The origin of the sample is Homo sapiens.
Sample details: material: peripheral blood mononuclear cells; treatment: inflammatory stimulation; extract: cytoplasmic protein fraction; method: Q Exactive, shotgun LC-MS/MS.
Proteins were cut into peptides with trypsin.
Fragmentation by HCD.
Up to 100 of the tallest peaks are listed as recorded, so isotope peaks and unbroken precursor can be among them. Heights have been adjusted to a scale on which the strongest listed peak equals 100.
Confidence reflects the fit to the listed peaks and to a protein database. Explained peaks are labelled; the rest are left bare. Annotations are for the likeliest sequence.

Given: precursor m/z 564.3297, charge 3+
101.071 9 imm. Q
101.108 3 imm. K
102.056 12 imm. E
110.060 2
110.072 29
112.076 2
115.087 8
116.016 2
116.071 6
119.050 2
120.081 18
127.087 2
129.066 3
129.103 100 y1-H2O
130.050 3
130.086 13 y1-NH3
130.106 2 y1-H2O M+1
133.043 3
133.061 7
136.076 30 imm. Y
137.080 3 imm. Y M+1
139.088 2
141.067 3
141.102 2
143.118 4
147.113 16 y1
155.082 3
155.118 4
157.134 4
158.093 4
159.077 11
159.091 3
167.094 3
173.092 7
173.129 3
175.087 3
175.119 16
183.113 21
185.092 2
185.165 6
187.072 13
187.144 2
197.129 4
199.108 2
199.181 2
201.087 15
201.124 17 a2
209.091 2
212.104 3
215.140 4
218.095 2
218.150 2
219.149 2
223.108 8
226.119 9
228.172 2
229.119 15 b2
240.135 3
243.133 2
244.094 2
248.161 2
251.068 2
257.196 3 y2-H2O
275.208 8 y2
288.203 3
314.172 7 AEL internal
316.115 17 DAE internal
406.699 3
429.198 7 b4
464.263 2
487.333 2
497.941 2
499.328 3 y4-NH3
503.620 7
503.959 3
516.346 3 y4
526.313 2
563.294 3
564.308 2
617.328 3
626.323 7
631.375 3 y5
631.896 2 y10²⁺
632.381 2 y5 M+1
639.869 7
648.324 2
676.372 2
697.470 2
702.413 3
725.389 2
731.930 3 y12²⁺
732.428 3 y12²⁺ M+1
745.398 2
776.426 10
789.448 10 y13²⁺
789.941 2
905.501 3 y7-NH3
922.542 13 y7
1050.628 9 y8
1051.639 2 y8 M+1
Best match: LDAELVKYKDQIKK
Confidence: 99%
Mods: none; Calculated mass: 1689.9665 Da; Precursor error: +0.4 ppm; Intensity explained: 48%; Source protein: Charged multivesicular body protein 5 (CHMP5, Q9NZZ3); Residues: 38-51; Organism: Homo sapiens; Observed mass: 1689.967 Da